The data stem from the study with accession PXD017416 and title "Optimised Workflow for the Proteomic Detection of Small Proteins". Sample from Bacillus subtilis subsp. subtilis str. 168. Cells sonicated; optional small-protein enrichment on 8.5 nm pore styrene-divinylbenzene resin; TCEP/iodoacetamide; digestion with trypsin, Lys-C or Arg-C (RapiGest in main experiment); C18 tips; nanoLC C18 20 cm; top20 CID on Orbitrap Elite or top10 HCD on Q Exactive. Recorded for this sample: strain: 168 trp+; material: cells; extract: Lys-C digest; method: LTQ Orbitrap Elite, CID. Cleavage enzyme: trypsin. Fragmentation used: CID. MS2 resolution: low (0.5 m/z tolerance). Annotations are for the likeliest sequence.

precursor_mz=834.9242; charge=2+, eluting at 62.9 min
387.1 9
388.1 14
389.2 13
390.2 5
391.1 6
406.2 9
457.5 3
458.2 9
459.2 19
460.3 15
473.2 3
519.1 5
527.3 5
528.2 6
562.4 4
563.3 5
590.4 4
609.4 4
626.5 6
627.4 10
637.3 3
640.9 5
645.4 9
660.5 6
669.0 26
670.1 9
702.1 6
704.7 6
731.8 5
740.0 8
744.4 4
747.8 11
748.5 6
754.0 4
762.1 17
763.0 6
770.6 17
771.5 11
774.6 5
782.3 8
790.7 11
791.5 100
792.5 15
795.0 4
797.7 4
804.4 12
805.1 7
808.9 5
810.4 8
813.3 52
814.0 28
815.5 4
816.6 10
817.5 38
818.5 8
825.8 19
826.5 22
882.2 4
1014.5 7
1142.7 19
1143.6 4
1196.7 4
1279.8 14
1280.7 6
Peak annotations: b_4 = 473.2 | y_5-18 = 637.3 | b_12(2+) = 669.0 | b_13(2+) = 762.1 | precursor-18(2+) = 825.8 | b_9 = 1014.5 | b_10 = 1142.7 | b_10 M+1 = 1143.6 | y_10 = 1196.7 | b_11 = 1279.8 | b_11 M+1 = 1280.7
Match: [Carbamyl]-GIQMASRLNQHGWK
How sure: 0.75
Observed mass: 1667.834 Da